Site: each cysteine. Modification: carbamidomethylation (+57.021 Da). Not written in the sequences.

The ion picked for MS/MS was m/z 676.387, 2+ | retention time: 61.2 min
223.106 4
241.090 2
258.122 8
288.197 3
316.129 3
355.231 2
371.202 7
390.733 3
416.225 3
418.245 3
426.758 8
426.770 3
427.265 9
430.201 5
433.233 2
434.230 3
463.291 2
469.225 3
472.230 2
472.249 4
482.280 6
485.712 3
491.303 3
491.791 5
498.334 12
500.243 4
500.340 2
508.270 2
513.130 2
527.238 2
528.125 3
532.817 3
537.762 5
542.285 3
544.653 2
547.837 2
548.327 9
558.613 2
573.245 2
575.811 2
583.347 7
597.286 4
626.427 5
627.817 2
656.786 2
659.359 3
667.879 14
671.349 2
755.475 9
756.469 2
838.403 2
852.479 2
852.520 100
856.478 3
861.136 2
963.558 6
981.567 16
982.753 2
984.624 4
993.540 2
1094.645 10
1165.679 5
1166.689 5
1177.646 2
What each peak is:
288.197 y2 +LR
498.334 y4 +PL
626.427 y5 +K
755.475 y6 +E
852.520 y7 +P
426.770 y7++
981.567 y8 +E
1094.645 y9 +L
547.837 y9++
1165.679 y10 +A
583.347 y10++
258.122 b2 +WA
371.202 b3 +L
500.243 b4 +E
597.286 b5 +P
1177.646 b10
418.245 y7-NH3++
963.558 y8-H2O
482.280 y8-H2O++
472.249 a4
667.879 precursor-NH3++
469.225 int LEPE
1166.689 y10 isotope
Best match: WALEPEKPLLR, near certain, 99%
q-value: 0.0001; Cleavage: one end was not made by the enzyme; Residues the ladder does not order: P8-L9

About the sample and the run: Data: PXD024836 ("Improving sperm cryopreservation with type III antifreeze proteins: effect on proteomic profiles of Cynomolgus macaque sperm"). Sample details: organism: Macaca fascicularis; material: sperm. For digestion, trypsin was used. The mass spectrometer was timsTOF Pro.